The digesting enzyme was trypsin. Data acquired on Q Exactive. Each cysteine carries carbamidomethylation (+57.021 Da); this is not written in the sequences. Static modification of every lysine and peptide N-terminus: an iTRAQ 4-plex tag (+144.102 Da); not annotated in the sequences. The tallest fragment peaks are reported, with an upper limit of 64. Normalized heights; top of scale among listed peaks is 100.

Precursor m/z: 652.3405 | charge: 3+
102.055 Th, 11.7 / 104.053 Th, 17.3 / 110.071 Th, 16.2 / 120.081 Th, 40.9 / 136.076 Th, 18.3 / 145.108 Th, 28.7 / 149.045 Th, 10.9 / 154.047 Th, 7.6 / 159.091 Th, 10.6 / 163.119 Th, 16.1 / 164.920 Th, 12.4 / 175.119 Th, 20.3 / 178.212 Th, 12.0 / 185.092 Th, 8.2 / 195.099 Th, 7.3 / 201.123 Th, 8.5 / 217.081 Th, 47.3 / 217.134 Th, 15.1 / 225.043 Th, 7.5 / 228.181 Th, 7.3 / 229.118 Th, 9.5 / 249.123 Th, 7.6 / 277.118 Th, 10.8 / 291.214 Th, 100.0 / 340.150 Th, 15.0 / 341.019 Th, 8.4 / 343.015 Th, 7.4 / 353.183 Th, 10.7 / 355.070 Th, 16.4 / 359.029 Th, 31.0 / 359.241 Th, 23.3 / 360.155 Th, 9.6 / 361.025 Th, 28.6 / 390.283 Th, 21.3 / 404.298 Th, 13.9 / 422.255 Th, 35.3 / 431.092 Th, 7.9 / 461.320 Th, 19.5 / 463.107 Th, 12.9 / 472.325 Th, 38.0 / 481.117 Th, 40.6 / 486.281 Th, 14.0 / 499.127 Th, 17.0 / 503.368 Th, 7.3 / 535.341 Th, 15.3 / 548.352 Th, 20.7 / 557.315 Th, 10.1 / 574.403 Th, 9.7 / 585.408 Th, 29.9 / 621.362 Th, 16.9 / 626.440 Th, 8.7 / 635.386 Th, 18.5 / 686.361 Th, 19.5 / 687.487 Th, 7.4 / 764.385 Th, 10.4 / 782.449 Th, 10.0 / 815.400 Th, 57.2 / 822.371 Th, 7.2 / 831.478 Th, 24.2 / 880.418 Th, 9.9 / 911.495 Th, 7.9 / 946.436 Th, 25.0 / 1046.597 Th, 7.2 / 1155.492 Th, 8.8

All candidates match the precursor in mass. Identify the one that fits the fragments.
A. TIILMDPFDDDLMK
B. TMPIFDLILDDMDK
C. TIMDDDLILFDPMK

A fits best. b and y ions with a match: 8 for A, 2 for B and 3 for C.

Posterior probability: 0.99
Peak labels: 104.053 -> immonium M, 120.081 -> immonium F, 145.108 -> whole tag, 291.214 -> y1, 359.241 -> b2, 360.155 -> DPF internal, 422.255 -> y2, 472.325 -> b3, 535.341 -> y3, 585.408 -> b4, 831.478 -> b6, 880.418 -> y6